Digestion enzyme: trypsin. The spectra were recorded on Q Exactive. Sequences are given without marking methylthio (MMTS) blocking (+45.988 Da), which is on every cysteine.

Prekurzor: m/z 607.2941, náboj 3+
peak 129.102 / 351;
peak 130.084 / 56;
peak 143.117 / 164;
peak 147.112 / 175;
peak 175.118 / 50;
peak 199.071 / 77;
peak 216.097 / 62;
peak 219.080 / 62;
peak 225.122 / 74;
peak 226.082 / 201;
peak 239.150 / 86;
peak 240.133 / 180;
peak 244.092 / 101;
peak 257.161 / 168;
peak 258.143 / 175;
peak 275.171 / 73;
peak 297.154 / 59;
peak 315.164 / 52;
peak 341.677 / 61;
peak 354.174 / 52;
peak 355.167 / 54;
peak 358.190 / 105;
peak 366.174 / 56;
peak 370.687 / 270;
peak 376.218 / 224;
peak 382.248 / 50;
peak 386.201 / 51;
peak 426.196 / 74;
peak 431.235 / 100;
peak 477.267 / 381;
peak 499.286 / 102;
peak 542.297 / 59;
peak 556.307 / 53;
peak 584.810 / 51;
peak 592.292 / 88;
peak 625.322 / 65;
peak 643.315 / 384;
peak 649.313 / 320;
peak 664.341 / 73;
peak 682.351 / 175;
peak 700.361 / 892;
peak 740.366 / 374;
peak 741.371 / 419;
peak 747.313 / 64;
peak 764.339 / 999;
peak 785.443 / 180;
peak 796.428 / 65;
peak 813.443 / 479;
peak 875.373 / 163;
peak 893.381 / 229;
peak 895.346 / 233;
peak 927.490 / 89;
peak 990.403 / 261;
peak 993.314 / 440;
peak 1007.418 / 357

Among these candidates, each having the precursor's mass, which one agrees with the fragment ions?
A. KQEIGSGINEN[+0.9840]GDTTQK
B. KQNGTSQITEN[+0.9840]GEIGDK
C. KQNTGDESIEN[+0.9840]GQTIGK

Chosen: A (KQEIGSGINEN[+0.9840]GDTTQK). Matching b and y ions: 16 for A, 2 for B and 2 for C.

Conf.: 99%
Peak annotations: 764.339 = y7+, 700.361 = b7+, 813.443 = b8+, 477.267 = y4+, 1007.418 = y9+, 129.102 = y1-H2O+, 649.313 = y6+, 990.403 = y9-NH3+, 893.381 = y8+, 376.218 = y3+, 226.082 = internal-NE-H2O, 240.133 = b2-NH3+, 258.143 = y2-NH3+, 147.112 = y1+, 682.351 = b7-H2O+, 257.161 = b2+, 875.373 = y8-H2O+, 499.286 = b4+, 244.092 = internal-NE, 927.490 = b9+, 592.292 = y5+, 239.150 = b2-H2O+, 275.171 = y2+, 625.322 = b6-H2O+, 747.313 = y7-NH3+, 216.097 = internal-NE-CO, 341.677 = b7-H2O++, 130.084 = y1-NH3+, 556.307 = b5+, 315.164 = internal-IGSG, 386.201 = b3+